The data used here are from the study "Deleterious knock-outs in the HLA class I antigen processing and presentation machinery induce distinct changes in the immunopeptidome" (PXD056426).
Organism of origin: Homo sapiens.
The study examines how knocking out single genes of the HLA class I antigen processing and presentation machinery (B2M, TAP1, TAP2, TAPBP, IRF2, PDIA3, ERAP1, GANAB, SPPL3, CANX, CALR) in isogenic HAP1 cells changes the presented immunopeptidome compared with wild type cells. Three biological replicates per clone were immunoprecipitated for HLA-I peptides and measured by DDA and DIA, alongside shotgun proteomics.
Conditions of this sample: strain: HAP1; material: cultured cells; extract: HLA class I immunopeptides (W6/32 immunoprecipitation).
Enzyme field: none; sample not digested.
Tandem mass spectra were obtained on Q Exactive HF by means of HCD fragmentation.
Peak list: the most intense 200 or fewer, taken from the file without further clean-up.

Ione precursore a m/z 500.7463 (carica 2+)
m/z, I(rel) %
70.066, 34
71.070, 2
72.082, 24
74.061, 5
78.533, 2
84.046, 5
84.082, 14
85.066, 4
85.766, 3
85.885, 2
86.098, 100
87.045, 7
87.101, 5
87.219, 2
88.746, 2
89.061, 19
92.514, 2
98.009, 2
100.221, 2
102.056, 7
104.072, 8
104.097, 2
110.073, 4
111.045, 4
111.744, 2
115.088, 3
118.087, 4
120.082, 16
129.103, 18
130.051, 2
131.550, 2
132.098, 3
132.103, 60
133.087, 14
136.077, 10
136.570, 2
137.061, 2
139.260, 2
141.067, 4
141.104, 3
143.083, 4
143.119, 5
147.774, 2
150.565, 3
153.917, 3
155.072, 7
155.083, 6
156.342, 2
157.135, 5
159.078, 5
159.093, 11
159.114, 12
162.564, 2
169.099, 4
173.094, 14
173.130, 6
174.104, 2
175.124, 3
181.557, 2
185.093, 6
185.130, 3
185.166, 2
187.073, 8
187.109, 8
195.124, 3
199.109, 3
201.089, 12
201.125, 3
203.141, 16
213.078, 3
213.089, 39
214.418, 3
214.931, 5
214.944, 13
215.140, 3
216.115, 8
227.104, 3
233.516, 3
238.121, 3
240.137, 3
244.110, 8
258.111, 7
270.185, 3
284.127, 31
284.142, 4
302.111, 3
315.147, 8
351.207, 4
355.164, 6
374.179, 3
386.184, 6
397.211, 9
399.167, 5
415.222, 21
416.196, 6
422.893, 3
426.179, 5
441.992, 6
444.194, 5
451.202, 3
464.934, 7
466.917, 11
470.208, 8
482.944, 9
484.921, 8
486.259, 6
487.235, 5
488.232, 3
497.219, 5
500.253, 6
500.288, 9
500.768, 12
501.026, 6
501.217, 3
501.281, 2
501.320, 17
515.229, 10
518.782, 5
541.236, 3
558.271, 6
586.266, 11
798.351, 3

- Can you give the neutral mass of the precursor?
  999.478 Da. Working: subtract the proton mass 1.00728 from the m/z, then multiply by 2.

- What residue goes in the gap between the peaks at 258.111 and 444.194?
  The gap is 186.083, which matches tryptophan (W), residue mass 186.079.

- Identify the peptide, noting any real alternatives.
  AEGWAAPDAL
Estimated confidence: 0.99

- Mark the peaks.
    70.066 immonium P
  71.070 immonium P isotope
  84.046 immonium E-18
  86.098 immonium L/I
  87.101 immonium L/I isotope
  102.056 immonium E
  132.103 y1
  159.093 immonium W
  173.094 a2
  185.130 y2-18
  201.089 b2
  203.141 y2
  240.137 AAP internal
  258.111 b3
  284.127 APD internal
  315.147 GWA internal
  355.164 AAPD internal
  386.184 GWAA internal
  397.211 y4-18
  415.222 y4
  416.196 a4
  426.179 b4-18
  444.194 b4
  486.259 y5
  487.235 a5
  488.232 a5 isotope
  497.219 b5-18
  515.229 b5
  558.271 a6
  586.266 b6
  798.351 b8

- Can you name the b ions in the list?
  b2, b3, b4, b5, b6 and b8.

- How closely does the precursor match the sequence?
  Since the calculated m/z is 500.7404, the error works out to +11.9 ppm.

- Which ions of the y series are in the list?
  y1, y2, y4 and y5.